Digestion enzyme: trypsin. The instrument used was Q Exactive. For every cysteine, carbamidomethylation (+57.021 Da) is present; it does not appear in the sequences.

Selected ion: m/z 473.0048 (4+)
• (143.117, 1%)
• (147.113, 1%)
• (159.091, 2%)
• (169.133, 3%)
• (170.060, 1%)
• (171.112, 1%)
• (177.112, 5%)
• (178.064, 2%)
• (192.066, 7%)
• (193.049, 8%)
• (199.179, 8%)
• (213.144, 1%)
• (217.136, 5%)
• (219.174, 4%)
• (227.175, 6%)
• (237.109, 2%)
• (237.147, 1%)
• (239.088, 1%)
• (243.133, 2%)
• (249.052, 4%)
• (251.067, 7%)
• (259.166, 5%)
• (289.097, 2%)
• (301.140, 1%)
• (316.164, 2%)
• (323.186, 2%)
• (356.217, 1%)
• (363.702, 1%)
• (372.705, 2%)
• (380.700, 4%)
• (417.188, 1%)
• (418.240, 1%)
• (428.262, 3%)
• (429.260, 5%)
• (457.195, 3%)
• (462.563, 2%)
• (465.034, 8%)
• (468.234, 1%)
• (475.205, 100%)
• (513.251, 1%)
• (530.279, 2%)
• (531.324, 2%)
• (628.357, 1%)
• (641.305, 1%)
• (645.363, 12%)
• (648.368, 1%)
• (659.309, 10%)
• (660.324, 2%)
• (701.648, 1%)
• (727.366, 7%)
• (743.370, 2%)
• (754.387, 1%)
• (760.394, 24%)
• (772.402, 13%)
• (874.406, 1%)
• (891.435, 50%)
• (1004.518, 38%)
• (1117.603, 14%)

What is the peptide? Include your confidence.
#1 CQKLELLLMDNLRDK: very strong

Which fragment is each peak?
ion	m/z
y1 +K	147.113
y3 +RD	418.240
y4 +L	531.324
y5 +N	645.363
y5^2	323.186
y6 +D	760.394
y6^2	380.700
y7 +M	891.435
y8 +L	1004.518
y9 +L	1117.603
b2 +CQ	289.097
b3 +K	417.188
b4 +L	530.279
b6 +EL	772.402
y6-17	743.370
y7-17	874.406
b4-17	513.251
b5-18	641.305
b6-18	754.387
internal LL-28	199.179
internal LL	227.175
internal LE	243.133
internal LEL	356.217

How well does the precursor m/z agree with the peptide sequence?
Calculated m/z: 473.0050; error: -0.5 ppm.

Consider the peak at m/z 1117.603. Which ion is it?
m/z: 1117.603 | Ion: y9 | Description: the last 9 residues (LLMDNLRDK), charge 1+